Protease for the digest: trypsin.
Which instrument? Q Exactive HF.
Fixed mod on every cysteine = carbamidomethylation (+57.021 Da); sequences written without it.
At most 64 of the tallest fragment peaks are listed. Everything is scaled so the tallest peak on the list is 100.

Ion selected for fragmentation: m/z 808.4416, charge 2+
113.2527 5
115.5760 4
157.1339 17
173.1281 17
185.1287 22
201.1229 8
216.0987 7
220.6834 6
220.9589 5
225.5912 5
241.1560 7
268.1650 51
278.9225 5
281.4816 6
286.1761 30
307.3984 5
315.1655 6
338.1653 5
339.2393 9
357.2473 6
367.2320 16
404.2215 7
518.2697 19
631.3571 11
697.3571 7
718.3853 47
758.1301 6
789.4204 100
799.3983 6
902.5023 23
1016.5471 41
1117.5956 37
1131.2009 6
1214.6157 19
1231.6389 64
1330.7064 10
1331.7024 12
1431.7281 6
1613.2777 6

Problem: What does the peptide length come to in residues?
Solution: It contains 15 residues.

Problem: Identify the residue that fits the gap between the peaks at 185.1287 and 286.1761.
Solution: The spacing comes out at 101.0474. That corresponds to threonine (T), residue mass 101.0477.

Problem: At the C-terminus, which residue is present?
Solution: The residue is arginine (R).

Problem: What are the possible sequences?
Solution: ALTVNTNIASLNTQR (0.99)

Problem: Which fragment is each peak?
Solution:
ion	m/z
a2	157.1339
int. TV-28	173.1281
b2	185.1287
int. TV	201.1229
int. NT	216.0987
b3-18	268.1650
b3	286.1761
int. TVN	315.1655
b4-18	367.2320
y3	404.2215
y4	518.2697
y5	631.3571
b7-17	697.3571
y6	718.3853
y7	789.4204
y8	902.5023
y9	1016.5471
y10	1117.5956
y11-17	1214.6157
y11	1231.6389
y12	1330.7064
y12 iso1	1331.7024

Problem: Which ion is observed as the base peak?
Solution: It is y7 at m/z 789.4204: the last 7 residues (ASLNTQR), charge 1+.